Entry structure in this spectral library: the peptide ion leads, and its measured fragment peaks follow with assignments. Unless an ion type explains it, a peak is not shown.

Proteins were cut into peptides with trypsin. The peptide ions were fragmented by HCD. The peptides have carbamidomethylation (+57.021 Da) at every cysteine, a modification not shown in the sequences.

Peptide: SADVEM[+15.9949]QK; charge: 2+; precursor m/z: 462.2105
m_z:141.065 intensity:2 assignment:b2-H2O
m_z:147.112 intensity:6 assignment:y1
m_z:159.076 intensity:74 assignment:b2
m_z:187.071 intensity:6 assignment:AD internal
m_z:187.108 intensity:31 assignment:DV-CO internal
m_z:201.124 intensity:1 assignment:VE-CO internal
m_z:215.102 intensity:10 assignment:DV internal
m_z:229.117 intensity:2 assignment:VE internal
m_z:256.094 intensity:3 assignment:b3-H2O
m_z:257.161 intensity:8 assignment:y2-H2O
m_z:258.144 intensity:16 assignment:y2-NH3
m_z:259.074 intensity:8 assignment:EM[+15.9949]-H2O internal
m_z:274.103 intensity:55 assignment:b3
m_z:275.171 intensity:14 assignment:y2
m_z:276.102 intensity:8 assignment:M[+15.9949]Q internal
m_z:277.085 intensity:7 assignment:EM[+15.9949] internal
m_z:325.662 intensity:4 assignment:y5++
m_z:344.144 intensity:11 assignment:DVE internal
m_z:345.179 intensity:1 assignment:a4
m_z:358.208 intensity:14 assignment:y3-CH4SO
m_z:373.175 intensity:1 assignment:b4
m_z:404.196 intensity:1 assignment:y3-H2O
m_z:422.206 intensity:30 assignment:y3
m_z:487.251 intensity:21 assignment:y4-CH4SO
m_z:491.182 intensity:8 assignment:DVEM[+15.9949] internal
m_z:533.240 intensity:16 assignment:y4-H2O
m_z:551.249 intensity:51 assignment:y4
m_z:586.319 intensity:26 assignment:y5-CH4SO
m_z:650.317 intensity:41 assignment:y5
m_z:701.346 intensity:83 assignment:y6-CH4SO
m_z:747.339 intensity:4 assignment:y6-H2O
m_z:748.317 intensity:8 assignment:y6-NH3
m_z:765.345 intensity:100 assignment:y6
m_z:772.387 intensity:6 assignment:y7-CH4SO
m_z:836.383 intensity:8 assignment:y7
Match confidence: 99%

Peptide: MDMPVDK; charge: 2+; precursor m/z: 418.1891
m_z:147.113 intensity:22 assignment:y1
m_z:219.080 intensity:25 assignment:a2
m_z:229.065 intensity:1 assignment:b2-H2O
m_z:244.129 intensity:13 assignment:y2-H2O
m_z:245.113 intensity:1 assignment:y2-NH3
m_z:247.075 intensity:46 assignment:b2
m_z:262.139 intensity:48 assignment:y2
m_z:312.155 intensity:37 assignment:PVD internal
m_z:328.170 intensity:8 assignment:MPV internal
m_z:344.127 intensity:8 assignment:DMP internal
m_z:361.209 intensity:9 assignment:y3
m_z:440.251 intensity:5 assignment:y4-H2O
m_z:443.198 intensity:6 assignment:DMPV internal
m_z:458.260 intensity:100 assignment:y4
m_z:571.286 intensity:39 assignment:y5-H2O
m_z:589.302 intensity:37 assignment:y5
m_z:686.314 intensity:2 assignment:y6-H2O
m_z:704.328 intensity:46 assignment:y6
Match confidence: 99%